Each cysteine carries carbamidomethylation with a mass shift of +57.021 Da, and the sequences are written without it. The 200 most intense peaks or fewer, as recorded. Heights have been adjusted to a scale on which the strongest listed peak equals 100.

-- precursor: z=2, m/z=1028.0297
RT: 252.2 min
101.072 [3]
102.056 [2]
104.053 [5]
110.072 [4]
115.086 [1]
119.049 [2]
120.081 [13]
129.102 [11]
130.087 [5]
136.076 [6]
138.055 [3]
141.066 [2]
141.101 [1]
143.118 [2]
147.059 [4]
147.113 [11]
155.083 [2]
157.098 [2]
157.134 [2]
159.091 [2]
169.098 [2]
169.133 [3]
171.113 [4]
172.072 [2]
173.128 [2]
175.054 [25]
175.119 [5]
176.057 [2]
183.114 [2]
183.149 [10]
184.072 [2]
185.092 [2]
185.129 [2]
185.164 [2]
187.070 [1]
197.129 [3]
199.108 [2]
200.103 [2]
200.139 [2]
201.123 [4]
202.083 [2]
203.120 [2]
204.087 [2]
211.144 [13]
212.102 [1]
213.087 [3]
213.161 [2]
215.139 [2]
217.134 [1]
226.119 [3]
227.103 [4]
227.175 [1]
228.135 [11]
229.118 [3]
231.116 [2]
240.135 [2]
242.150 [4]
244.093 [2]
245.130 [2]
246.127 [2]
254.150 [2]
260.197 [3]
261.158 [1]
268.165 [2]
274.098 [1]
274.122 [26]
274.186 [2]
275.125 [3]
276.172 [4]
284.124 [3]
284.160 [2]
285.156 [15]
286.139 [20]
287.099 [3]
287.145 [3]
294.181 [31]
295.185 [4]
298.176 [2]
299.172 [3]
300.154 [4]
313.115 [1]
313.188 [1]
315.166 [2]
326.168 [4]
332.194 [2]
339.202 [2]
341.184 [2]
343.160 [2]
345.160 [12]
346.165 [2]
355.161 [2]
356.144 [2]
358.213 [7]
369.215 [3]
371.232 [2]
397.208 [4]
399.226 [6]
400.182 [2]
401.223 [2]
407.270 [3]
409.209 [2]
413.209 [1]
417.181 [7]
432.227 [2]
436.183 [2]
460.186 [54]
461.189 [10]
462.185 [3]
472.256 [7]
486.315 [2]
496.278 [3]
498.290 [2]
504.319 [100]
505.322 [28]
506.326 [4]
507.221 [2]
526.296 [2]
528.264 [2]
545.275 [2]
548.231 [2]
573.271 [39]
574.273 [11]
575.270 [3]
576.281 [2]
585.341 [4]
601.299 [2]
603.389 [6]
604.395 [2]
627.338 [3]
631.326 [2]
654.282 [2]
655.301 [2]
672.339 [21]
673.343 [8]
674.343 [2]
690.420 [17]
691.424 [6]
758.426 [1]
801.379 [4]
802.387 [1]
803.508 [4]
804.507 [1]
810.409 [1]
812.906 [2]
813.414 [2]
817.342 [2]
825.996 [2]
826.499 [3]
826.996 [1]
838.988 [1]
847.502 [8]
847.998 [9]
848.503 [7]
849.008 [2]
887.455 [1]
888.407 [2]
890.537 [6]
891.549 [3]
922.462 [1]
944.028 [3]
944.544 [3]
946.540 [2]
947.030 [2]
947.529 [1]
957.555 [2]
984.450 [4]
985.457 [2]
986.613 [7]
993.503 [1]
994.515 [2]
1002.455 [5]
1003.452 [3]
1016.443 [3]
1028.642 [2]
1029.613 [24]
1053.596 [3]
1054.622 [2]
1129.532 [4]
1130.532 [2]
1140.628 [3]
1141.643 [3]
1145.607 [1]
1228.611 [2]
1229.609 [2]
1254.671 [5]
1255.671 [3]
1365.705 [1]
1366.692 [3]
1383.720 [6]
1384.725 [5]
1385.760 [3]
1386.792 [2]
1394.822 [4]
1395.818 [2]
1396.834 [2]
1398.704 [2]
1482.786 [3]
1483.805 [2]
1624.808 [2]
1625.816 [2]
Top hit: [+43.0058]-MVADLVENSYSISVPIFK 0.99
Elemental formula: C93H147N21O29S; Precursor mass error: +2.6 ppm; Bond coverage: 17 of 17; Source protein: Vigilin (HDLBP, Q00341); Protein's organism: Homo sapiens
Assignments: 504.319 [y4], 460.186 [b4], 573.271 [b5], 294.181 [y2], 505.322 [y4 isotope], 274.122 [b2], 175.054 [b1], 672.339 [b6], 286.139 [internal VAD], 690.420 [y6], 211.144 [internal PI], 120.081 [Imm-F], 345.160 [b3], 574.273 [b5 isotope], 129.102 [y1-H2O], 147.113 [y1], 461.189 [b4 isotope], 183.149 [internal PI-CO], 673.343 [b6 isotope], 358.213 [internal PIF], 399.226 [internal VADL], 890.537 [y8], 1383.720 [y12], 691.424 [y6 isotope], 136.076 [Imm-Y], 603.389 [y5], 1384.725 [y12 isotope], 130.087 [y1-NH3], 1002.455 [b9], 104.053 [Imm-M], 1254.671 [y11], 295.185 [y2 isotope], 147.059 [a1], 300.154 [internal ADL], 201.123 [internal SI], 276.172 [y2-H2O], 171.113 [internal VA], 803.508 [y7], 801.379 [b7], 984.450 [b9-H2O], 506.326 [y4 2nd isotope], 1053.596 [y9], 229.118 [internal DL], 1003.452 [b9 isotope], 275.125 [b2 isotope], 1255.671 [y11 isotope], 1140.628 [y10], 407.270 [y3], 891.549 [y8 isotope], 197.129 [internal VP], 1366.692 [y12-NH3], 287.145 [internal VAD isotope], 1482.786 [y13], 169.133 [internal VP-CO], 545.275 [a5], 202.083 [internal NS], 985.457 [b9-H2O isotope], 213.161 [internal LV], 604.395 [y5 isotope], 102.056 [Imm-E], 143.118 [internal VA-CO], 185.164 [internal LV-CO], 674.343 [b6 2nd isotope], 244.093 [internal EN], 284.160 [internal SVP], 346.165 [b3 isotope], 343.160 [internal VEN], 183.114 [internal SI-H2O], 184.072 [internal NS-H2O], 246.127 [a2], 173.128 [internal SI-CO], 176.057 [b1 isotope], 261.158 [internal IF], 802.387 [b7 isotope], 804.507 [y7 isotope], 187.070 [internal AD], 1365.705 [y12-H2O]

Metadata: The sample originates from Homo sapiens. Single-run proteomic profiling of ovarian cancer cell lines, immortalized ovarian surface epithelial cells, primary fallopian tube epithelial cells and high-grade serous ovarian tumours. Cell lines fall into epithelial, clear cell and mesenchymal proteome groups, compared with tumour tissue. Sample details: material: cell line; strain: SNU119. The digest was prepared with trypsin. The peptide ions were fragmented by HCD.